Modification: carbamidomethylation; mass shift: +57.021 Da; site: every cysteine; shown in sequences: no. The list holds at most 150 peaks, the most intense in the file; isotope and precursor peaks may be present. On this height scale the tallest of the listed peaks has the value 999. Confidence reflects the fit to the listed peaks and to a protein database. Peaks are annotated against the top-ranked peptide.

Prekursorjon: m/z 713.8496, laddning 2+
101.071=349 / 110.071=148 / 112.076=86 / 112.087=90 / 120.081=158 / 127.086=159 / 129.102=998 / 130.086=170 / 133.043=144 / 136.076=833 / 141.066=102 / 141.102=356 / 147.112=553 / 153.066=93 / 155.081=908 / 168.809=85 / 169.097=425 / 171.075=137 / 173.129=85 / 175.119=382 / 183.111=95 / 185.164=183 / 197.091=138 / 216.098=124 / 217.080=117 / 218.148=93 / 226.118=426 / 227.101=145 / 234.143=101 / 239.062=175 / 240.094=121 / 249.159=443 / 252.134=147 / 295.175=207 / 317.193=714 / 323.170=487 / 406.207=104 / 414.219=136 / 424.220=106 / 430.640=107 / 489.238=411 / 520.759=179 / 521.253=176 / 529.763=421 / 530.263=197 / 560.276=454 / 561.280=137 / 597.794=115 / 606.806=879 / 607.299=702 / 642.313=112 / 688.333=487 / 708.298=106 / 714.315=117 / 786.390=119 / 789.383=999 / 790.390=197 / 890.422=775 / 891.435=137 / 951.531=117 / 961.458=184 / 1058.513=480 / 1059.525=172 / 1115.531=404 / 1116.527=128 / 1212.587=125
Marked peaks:
y1 +R: 175.119
y3 +AA: 317.193
y5 +GD: 489.238
y6 +A: 560.276
y7 +Q: 688.333
y8 +T: 789.383
y9 +T: 890.422
y10 +A: 961.458
y11 +P: 1058.513
y11^2: 529.763
y12 +G: 1115.531
y13 +P: 1212.587
y13^2: 606.806
y14^2 +A: 642.313
y11-H2O^2: 520.759
y11-NH3^2: 521.253
y13-H2O^2: 597.794
b2-H2O: 197.091
int(PG-CO): 127.086
int(AP-CO): 141.102
int(PG): 155.081
int(AP): 169.097
int(APG): 226.118
int(PGP): 252.134
int(APGP): 323.170
int(PGPAT): 424.220
imm Q: 101.071
imm R-NH3: 112.087
y11^2 13C: 530.263
y6 13C: 561.280
y8 13C: 790.390
y11 13C: 1059.525
y12 13C: 1116.527
Best hit: (+42.01)-TAPGPATTQAGDAAR - 0.99
Mods: acetylation on the N-terminus | Error: -0.1 ppm | Backbone bonds with an ion: 12 of 14 | Protein match: Synaptogyrin-3 (SYNGR3, O43761)

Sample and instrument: Source organism: Homo sapiens. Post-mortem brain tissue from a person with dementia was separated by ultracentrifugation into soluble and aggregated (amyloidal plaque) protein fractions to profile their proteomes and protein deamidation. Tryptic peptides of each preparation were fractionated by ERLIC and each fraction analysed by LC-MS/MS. Conditions of this sample: run type: fraction series; material: post-mortem brain tissue; clinical group: dementia; fraction: ERLIC fraction 13. Peptides were generated by digestion with trypsin. Fragmentation by HCD.